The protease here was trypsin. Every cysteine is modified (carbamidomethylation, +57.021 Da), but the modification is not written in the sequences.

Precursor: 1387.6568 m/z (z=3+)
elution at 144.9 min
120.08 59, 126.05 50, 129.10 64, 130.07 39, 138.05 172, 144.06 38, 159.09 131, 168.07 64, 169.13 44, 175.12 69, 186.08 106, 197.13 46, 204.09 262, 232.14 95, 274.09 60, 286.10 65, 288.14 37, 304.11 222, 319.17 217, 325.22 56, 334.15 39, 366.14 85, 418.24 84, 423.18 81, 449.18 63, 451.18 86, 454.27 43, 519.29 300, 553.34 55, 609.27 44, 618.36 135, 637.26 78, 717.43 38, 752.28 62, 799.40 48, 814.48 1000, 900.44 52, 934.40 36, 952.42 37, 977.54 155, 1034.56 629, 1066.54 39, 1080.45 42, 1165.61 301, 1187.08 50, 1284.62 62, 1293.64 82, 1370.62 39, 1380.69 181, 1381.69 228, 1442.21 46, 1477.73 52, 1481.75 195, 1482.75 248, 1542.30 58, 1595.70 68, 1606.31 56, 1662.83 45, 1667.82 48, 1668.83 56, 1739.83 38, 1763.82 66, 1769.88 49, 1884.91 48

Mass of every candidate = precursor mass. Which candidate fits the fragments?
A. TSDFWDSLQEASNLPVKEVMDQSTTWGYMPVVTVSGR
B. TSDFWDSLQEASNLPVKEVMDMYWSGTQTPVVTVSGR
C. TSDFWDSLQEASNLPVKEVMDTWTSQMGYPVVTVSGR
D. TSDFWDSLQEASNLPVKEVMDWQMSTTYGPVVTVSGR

Option C: TSDFWDSLQEASNLPVKEVMDTWTSQMGYPVVTVSGR.

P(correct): 0.99
Interpreted peaks:
120.08: Imm-F
159.09: Imm-W
169.13: int(PV-28)
175.12: y1
197.13: int(PV)
232.14: y2
286.10: b3-18
288.14: int(TW)
304.11: b3
319.17: y3
325.22: int(PVK)
334.15: int(FW)
418.24: y4
423.18: a4
449.18: int(DFW)
451.18: b4
454.27: int(PVKE)
519.29: y5
553.34: int(PVKEV)
609.27: a5
618.36: y6
637.26: b5
717.43: y7
752.28: b6
814.48: y8
934.40: b8-18
952.42: b8
977.54: y9
1034.56: y10
1080.45: b9
1165.61: y11
1293.64: y12
1380.69: y13
1381.69: y13 M+1
1481.75: y14
1482.75: y14 M+1
1667.82: y15
1668.83: y15 M+1